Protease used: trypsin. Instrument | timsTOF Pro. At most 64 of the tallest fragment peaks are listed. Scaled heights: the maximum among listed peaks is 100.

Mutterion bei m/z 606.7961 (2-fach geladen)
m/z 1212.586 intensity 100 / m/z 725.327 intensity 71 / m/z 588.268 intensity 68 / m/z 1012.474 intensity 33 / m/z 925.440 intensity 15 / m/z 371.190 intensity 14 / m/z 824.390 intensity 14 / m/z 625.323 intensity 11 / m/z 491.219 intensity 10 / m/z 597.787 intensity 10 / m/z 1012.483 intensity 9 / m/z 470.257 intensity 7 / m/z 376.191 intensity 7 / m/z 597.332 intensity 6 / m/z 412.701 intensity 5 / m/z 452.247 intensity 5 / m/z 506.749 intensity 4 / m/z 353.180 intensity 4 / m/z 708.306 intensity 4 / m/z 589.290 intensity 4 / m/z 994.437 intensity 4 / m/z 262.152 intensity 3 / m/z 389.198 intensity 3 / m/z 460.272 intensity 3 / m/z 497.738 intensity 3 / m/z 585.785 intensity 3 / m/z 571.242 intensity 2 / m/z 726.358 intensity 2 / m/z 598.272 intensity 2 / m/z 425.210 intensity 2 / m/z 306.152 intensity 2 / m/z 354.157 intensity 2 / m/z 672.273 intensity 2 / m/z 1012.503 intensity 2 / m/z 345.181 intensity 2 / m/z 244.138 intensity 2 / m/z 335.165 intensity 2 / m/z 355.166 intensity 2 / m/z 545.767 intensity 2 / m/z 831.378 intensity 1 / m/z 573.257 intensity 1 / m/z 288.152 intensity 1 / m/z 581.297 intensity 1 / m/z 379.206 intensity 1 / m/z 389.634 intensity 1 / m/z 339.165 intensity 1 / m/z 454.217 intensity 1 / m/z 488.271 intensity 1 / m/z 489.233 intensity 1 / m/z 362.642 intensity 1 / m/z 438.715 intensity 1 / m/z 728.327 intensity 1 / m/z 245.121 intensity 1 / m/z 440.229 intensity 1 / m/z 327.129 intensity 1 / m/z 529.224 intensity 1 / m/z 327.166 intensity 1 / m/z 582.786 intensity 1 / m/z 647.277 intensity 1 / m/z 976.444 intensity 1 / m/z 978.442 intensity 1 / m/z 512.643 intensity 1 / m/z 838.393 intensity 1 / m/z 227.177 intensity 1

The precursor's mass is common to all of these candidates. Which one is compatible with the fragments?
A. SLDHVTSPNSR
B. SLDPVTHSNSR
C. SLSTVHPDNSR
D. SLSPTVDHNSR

The answer is C, SLSTVHPDNSR.

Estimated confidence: 99%
Assigned peaks: 1212.586 (precursor), 725.327 (y6), 588.268 (y5), 925.440 (y8), 371.190 (b4-H2O), 824.390 (y7), 625.323 (b6), 491.219 (y4), 597.787 (precursor-H2O++), 1012.483 (y9), 470.257 (b5-H2O), 376.191 (y3), 597.332 (a6), 412.701 (y7++), 506.749 (y9++), 708.306 (y6-NH3), 262.152 (y2), 389.198 (b4), 460.272 (a5), 497.738 (y9-H2O++), 571.242 (y5-NH3), 598.272 (precursor-NH3++), 425.210 (internal STVH), 354.157 (y6-H2O++), 244.138 (y2-H2O), 288.152 (b3), 454.217 (y8-H2O++), 488.271 (b5), 245.121 (y2-NH3), 327.129 (internal PDN)